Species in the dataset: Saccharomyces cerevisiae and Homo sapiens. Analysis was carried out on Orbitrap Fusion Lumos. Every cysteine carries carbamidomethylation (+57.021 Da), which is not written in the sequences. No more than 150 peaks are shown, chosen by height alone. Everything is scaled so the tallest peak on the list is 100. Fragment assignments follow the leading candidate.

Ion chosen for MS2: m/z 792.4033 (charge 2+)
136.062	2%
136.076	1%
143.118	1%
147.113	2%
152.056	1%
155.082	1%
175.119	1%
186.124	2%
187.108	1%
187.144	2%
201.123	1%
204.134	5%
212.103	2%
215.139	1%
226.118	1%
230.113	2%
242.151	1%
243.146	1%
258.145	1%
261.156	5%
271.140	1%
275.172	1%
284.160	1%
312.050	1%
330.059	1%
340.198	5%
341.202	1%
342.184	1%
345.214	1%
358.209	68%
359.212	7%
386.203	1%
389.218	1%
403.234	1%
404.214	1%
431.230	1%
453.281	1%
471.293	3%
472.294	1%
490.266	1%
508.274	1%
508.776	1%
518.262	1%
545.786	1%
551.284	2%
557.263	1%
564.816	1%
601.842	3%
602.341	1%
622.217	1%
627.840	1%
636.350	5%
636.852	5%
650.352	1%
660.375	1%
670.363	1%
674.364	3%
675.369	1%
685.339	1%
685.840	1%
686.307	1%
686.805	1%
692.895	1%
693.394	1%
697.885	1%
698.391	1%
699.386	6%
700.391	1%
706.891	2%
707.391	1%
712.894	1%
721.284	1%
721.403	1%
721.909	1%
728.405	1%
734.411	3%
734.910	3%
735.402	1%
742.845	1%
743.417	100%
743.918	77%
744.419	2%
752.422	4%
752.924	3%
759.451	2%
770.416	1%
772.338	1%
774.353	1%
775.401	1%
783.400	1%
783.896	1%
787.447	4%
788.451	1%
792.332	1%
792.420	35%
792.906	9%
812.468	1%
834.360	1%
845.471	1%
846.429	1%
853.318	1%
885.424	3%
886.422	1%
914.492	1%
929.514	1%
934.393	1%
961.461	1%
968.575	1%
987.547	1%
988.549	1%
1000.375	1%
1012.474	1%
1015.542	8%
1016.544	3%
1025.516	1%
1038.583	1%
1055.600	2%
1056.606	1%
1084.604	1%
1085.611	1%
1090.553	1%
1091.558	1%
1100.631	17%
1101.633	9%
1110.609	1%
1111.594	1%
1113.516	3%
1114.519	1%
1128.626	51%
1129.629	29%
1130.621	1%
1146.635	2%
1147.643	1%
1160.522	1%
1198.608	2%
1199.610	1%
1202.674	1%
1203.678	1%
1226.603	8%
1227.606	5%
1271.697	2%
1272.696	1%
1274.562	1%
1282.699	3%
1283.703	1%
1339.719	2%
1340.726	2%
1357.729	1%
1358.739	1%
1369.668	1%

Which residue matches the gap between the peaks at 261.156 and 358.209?
A difference of 97.053 is observed; it matches proline (P), residue mass 97.053.

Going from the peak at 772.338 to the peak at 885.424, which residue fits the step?
The difference is 113.086, which corresponds to leucine or isoleucine (L/I), residue mass 113.084.

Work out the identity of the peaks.
147.113 y1, 204.134 y2, 261.156 y3, 358.209 y4, 471.293 y5, 699.386 y7, 812.468 y8, 968.575 y9, 1055.600 y10, 1202.674 y11, 601.842 y11²⁺, 1369.668 y12, 685.339 y12²⁺, 215.139 b2, 772.338 b6, 885.424 b7, 1113.516 b9, 557.263 b9²⁺, 1226.603 b10, 186.124 y2-H2O, 187.108 y2-NH3, 243.146 y3-H2O, 340.198 y4-H2O, 1038.583 y10-NH3, 1271.697 y12-H3PO4, 636.350 y12-H3PO4²⁺, 692.895 y13-H3PO4²⁺, 284.160 b3-H3PO4, 431.230 b4-H3PO4, 518.262 b5-H3PO4, 674.364 b6-H3PO4, 787.447 b7-H3PO4, 1015.542 b9-H3PO4, 508.274 b9-H3PO4²⁺, 1128.626 b10-H3PO4, 564.816 b10-H3PO4²⁺, 1282.699 b12-H3PO4, 1339.719 b13-H3PO4, 670.363 b13-H3PO4²⁺, 187.144 a2, 1198.608 a10, 743.417 p-H3PO4²⁺, 783.400 p-H2O²⁺, 783.896 p-NH3²⁺, 155.082 int(PG), 212.103 int(PGG), 342.184 int(IPM), 341.202 y4-H2O+i, 359.212 y4+i, 472.294 y5+i, 508.776 b9-H3PO4²⁺+i, 602.341 y11²⁺+i, 636.852 y12-H3PO4²⁺+i, 675.369 b6-H3PO4+i, 685.840 y12²⁺+i, 693.394 y13-H3PO4²⁺+i, 700.391 y7+i, 743.918 p-H3PO4²⁺+i, 744.419 p-H3PO4²⁺+2i, 788.451 b7-H3PO4+i, 886.422 b7+i, 1016.544 b9-H3PO4+i, 1056.606 y10+i, 1114.519 b9+i, 1129.629 b10-H3PO4+i, 1130.621 b10-H3PO4+2i, 1199.610 a10+i, 1203.678 y11+i, 1227.606 b10+i, 1272.696 y12-H3PO4+i, 1283.703 b12-H3PO4+i, 1340.726 b13-H3PO4+i

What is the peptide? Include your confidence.
1) TLS(+79.97)FSRIPMIPGGK 98%

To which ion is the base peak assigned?
The peak at m/z 743.417 is assigned to p-H3PO4²⁺, which represents the whole peptide after loss of phosphoric acid.

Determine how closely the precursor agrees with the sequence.
Theoretical m/z 792.4044; mass error -1.4 ppm.

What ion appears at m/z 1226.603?
The peak at m/z 1226.603 is the ion b10, which here means the first 10 residues (TLSFSRIPMI), charge 1+.

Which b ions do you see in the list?
b2, b6, b7, b9 and b10.